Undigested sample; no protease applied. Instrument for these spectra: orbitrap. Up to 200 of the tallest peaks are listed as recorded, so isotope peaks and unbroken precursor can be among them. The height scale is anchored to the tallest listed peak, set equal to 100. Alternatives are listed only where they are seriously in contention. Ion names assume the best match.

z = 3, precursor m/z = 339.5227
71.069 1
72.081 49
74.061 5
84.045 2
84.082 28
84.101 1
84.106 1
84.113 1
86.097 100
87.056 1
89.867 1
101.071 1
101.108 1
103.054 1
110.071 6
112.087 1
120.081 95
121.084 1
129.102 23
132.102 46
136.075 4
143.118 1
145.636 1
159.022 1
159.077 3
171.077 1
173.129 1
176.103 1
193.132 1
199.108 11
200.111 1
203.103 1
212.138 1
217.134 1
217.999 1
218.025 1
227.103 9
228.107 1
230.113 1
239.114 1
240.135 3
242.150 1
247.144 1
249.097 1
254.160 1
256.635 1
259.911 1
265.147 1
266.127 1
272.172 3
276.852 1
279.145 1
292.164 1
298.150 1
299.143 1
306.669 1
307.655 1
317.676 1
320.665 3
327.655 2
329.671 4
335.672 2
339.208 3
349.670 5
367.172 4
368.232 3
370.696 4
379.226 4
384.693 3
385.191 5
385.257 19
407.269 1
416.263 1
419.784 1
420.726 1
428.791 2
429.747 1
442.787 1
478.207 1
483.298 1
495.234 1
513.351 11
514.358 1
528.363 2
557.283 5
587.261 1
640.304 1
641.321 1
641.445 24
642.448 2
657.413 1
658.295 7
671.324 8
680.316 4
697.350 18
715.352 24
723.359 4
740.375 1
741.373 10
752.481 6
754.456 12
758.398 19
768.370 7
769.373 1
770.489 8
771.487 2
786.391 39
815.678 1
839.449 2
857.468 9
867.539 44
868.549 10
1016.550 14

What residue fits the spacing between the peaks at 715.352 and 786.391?
Gap 71.039: alanine (A), residue mass 71.037.

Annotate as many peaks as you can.
| m/z | ion |
|---|---|
| 132.102 | y1 |
| 292.164 | b2 |
| 557.283 | b4 |
| 279.145 | b4++ |
| 329.671 | b5++ |
| 715.352 | b6 |
| 786.391 | b7 |
| 320.665 | b5-H2O++ |
| 349.670 | b6-NH3++ |
| 384.693 | b7-H2O++ |
| 101.108 | a1 |
| 758.398 | a7 |
| 1016.550 | precursor |
| 159.077 | int TG |
| 230.113 | int TGA |
| 239.114 | int HT |
| 266.127 | int QH |
| 367.172 | int QHT |
| 72.081 | immonium V |
| 74.061 | immonium T |
| 84.045 | immonium Q-NH3 |
| 84.082 | immonium K-NH3 |
| 86.097 | immonium L/I |
| 101.071 | immonium Q |
| 110.071 | immonium H |
| 136.075 | immonium Y |

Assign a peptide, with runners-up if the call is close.
KYQHTGAVL
Match confidence: confident

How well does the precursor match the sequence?
From the calculated m/z, 339.5223, an error of +1.2 ppm follows.